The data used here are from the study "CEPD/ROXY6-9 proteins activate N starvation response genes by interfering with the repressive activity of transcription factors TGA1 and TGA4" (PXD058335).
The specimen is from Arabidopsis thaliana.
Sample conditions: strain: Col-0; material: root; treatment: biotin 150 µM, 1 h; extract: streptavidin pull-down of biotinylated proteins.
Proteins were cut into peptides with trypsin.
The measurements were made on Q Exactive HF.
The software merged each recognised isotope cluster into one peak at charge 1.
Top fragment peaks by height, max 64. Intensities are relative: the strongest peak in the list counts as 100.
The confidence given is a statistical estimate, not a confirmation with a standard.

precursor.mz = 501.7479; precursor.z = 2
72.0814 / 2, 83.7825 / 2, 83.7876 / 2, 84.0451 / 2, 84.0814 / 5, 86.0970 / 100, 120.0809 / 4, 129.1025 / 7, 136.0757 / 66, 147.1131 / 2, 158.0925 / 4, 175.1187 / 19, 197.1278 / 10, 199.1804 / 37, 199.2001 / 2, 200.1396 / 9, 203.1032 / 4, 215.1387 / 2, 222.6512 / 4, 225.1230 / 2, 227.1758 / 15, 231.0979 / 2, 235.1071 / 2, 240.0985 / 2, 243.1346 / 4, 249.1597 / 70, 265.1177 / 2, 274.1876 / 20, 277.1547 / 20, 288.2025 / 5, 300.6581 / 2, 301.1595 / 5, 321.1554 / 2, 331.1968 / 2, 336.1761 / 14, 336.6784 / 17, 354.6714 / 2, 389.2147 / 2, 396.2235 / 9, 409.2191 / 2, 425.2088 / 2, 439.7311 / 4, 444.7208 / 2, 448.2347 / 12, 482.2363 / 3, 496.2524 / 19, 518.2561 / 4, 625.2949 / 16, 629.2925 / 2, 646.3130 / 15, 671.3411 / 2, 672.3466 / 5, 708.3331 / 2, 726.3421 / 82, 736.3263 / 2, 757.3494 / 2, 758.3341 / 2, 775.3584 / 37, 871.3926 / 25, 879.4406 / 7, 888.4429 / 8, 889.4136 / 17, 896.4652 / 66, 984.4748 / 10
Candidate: LYTESAYR [0.99]
Modified residues: none | Chemical formula: C45H67N11O15 | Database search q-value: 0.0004 | Residues whose order the peaks leave open: A6-Y7
Assigned peaks:
imm. L/I: 86.10
y6: 726.34
a2: 249.16
imm. Y: 136.08
y7-H2O: 871.39
b2: 277.15
y4: 496.25
y1: 175.12
y7: 889.41
y5: 625.29
int. TE-CO: 203.10
y1-NH3: 158.09
y3: 409.22
int. TE: 231.10
int. YT: 265.12
y6-H2O(2+): 354.67
imm. E-H2O: 84.05
y2-NH3: 321.16
int. AY: 235.11
y6-H2O: 708.33